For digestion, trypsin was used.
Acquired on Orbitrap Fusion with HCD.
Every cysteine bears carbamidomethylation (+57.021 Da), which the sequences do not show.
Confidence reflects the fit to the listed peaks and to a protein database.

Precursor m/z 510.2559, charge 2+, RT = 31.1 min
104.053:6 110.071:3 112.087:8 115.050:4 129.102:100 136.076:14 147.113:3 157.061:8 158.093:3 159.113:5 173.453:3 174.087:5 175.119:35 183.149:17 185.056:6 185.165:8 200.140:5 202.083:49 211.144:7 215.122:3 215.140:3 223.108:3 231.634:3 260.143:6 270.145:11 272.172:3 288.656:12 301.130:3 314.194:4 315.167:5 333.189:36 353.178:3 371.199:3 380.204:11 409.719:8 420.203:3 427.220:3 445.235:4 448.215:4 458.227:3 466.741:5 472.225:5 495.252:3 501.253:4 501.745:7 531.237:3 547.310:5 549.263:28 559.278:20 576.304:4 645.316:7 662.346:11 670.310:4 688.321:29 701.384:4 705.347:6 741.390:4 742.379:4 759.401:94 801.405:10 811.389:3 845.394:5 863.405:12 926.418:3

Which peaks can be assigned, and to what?
175.119 = y1 +R, 576.304 = y4 +NMR, 288.656 = y4^2, 705.347 = y5 +E, 353.178 = y5^2, 409.719 = y6^2 +I, 466.741 = y7^2 +N, 202.083 = b2 +SN, 315.167 = b3 +I, 845.394 = b7, 158.093 = y1-NH3, 314.194 = y2-NH3, 445.235 = y3-NH3, 559.278 = y4-NH3, 688.321 = y5-NH3, 801.405 = y6-NH3, 458.227 = y7-NH3^2, 185.056 = b2-NH3, 174.087 = a2, 501.253 = prec-H2O^2, 501.745 = prec-NH3^2, 531.237 = int ENMR, 104.053 = imm M, 112.087 = imm R-NH3

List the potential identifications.
SNIENMRR (99%)